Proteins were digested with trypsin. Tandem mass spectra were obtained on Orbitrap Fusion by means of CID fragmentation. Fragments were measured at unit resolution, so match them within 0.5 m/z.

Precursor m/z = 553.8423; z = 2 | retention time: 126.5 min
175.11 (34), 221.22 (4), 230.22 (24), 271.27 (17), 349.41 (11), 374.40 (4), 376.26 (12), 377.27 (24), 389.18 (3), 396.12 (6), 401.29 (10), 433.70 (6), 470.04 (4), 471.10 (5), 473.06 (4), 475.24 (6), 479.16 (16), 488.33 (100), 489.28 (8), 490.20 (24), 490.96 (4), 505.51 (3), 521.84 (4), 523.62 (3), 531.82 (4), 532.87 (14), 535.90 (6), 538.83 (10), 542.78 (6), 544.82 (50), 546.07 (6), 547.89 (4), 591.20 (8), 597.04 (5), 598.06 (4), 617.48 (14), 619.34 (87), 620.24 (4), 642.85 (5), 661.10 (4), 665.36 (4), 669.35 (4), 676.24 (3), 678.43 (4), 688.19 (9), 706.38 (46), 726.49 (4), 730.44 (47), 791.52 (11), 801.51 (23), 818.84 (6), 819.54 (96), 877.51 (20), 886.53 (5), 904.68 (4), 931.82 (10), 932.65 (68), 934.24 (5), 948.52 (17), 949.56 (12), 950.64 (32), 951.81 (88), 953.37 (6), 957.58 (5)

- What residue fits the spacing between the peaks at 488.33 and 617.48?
  The gap comes to 129.15. The residue that fits is glutamate (E), residue mass 129.04.

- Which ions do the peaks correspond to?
  m/z 175.11: y1 +R
m/z 401.29: y3 +LL
m/z 488.33: y4 +S
m/z 617.48: y5 +E
m/z 730.44: y6 +L
m/z 377.27: b1 +[+229.1629]-F
m/z 490.20: b2 +L
m/z 619.34: b3 +E
m/z 706.38: b4 +S
m/z 819.54: b5 +L
m/z 932.65: b6 +L
m/z 271.27: y2-NH3
m/z 801.51: b5-H2O
m/z 678.43: a4
m/z 791.52: a5
m/z 544.82: p-H2O 2+
m/z 489.28: y4 isotope
m/z 620.24: b3 isotope

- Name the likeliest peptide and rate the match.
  {"[+229.1629]-FLESLLR": 0.99}

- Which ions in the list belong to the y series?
  y1, y3, y4, y5 and y6.

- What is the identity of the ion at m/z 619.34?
  m/z 619.34 represents b3, namely the first 3 residues (FLE), charge 1+.